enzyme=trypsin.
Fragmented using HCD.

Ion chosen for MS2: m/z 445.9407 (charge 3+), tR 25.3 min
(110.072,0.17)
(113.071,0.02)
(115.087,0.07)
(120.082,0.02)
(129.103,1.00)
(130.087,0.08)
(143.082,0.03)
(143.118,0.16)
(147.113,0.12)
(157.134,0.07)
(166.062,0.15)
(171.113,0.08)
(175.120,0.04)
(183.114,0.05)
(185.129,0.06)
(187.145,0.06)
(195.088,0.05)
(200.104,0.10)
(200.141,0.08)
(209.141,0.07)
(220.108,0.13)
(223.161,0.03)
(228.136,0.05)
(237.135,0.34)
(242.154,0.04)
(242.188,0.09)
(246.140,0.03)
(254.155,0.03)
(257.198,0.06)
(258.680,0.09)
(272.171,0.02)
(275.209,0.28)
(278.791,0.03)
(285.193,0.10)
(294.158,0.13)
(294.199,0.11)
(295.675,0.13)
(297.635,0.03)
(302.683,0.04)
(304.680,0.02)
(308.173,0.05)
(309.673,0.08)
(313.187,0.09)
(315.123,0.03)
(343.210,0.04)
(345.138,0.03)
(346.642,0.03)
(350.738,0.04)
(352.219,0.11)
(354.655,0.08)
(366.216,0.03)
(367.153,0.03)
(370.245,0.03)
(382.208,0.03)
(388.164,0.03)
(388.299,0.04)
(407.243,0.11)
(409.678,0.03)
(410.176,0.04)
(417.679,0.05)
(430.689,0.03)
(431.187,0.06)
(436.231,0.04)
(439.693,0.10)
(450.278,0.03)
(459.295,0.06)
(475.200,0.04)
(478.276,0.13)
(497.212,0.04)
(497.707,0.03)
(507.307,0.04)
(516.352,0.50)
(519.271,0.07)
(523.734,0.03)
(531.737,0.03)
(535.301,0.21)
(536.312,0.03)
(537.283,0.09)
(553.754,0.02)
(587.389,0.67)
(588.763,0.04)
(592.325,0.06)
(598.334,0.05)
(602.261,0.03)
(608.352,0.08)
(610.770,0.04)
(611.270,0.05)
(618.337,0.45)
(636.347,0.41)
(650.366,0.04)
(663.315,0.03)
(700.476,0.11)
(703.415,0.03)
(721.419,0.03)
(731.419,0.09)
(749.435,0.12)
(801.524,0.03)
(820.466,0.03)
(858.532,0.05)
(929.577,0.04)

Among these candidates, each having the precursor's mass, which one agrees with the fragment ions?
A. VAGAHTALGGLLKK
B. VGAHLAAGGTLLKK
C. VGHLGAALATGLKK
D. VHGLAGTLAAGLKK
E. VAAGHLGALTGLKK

Option D. Matched b and y fragment ions: 7 for A, 6 for B, 9 for C, 21 for D and 7 for E.

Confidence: almost certain, 99%
Peak labels: imm. H 110.072; int. AA-CO 115.087; y1-H2O 129.103; y1-NH3 130.087; int. AA 143.082; int. GL-CO 143.118; y1 147.113; int. LA-CO 157.134; int. GL 171.113; int. LA 185.129; int. HG 195.088; int. AAG 200.104; a2 209.141; y4++ 223.161; b2 237.135; int. LK 242.188; y2-H2O 257.198; y5++ 258.680; y2 275.209; b3 294.158; y6++ 294.199; int. HGL 308.173; b7-H2O++ 309.673; int. LAAG 313.187; y7++ 350.738; b8-H2O++ 366.216; int. AGLK 370.245; y3 388.299; b4 407.243; b5 478.276; a6 507.307; y5 516.352; b6 535.301; y6 587.389; a7 608.352; b7-H2O 618.337; b7 636.347; y7 700.476; b8-H2O 731.419; b8 749.435; y8 801.524; b9 820.466; y9 858.532; y10 929.577